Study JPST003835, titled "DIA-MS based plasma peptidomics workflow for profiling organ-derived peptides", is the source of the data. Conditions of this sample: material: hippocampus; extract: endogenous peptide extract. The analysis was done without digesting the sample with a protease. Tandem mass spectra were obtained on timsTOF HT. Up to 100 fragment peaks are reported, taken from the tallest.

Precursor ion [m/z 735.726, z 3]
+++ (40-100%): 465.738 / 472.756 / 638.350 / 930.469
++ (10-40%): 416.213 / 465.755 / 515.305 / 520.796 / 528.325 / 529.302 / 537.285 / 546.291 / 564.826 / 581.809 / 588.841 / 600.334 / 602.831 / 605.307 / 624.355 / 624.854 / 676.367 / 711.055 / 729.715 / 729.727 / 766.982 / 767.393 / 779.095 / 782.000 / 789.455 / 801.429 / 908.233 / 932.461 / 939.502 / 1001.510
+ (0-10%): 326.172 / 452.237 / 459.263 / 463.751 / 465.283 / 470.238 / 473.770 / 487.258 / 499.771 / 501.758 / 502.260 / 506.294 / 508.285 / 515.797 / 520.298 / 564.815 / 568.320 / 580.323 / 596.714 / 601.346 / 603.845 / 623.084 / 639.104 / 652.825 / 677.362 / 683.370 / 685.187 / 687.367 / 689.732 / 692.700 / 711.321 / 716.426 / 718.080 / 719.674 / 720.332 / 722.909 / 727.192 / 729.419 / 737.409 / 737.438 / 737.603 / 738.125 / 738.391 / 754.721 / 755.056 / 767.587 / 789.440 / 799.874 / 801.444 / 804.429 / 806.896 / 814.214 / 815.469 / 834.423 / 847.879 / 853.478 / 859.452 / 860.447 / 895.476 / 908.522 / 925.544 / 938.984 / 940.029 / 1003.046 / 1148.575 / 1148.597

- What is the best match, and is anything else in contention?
  [+42.0106]-SAKSAISKEIFAPLDERMLG
ID confidence: near certain, 99%

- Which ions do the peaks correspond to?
  605.307 [y5] | 720.332 [y6 +D] | 930.469 [y8 +PL] | 465.738 [y8^2] | 1001.510 [y9 +A] | 1148.575 [y10 +F] | 895.476 [y16^2] | 1003.046 [y18^2 +KS] | 416.213 [b4] | 600.334 [b6 +AI] | 687.367 [b7 +S] | 815.469 [b8 +K] | 472.756 [b9^2 +E] | 529.302 [b10^2 +I] | 602.831 [b11^2 +F] | 638.350 [b12^2 +A] | 463.751 [b9-H2O^2] | 729.727 [prec-H2O^3] | 326.172 [int. PLD]